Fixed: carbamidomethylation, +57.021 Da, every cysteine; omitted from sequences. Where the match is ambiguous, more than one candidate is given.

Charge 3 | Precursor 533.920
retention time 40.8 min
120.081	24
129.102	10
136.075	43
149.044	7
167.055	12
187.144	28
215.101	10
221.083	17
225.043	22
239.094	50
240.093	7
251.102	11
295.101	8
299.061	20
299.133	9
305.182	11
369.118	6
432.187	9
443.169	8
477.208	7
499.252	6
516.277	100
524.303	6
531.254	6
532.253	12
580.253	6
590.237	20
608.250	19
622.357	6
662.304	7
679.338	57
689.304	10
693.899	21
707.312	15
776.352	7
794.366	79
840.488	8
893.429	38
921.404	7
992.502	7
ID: AGFSGGMVVDYPNSAK, fairly high, 90%
Elemental formula: C70H106N18O23S; Theoretical neutral mass: 1598.7399 Da; Matched intensity: 64%; Source protein: 18S rRNA (guanine-N(7))-methyltransferase (BUD23, O43709); Residues: 181-196; Taxon: Homo sapiens; Order taken from the database: A1-G6, P12-N13, S14-K16
Peak annotations:
y5: 516.28
y7: 794.37
y6: 679.34
immonium Y: 136.08
y8: 893.43
immonium F: 120.08
b7-H2O: 590.24
b7: 608.25
b8: 707.31
y3: 305.18
b8-H2O: 689.30
y1-H2O: 129.10
VD internal: 215.10
PNS internal: 299.13
b10: 921.40
b6: 477.21
y9: 992.50
y7-H2O: 776.35
y5-NH3: 499.25
a7: 580.25

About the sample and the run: The origin of the sample is Homo sapiens. Digestion was done with trypsin. Fragmentation: HCD.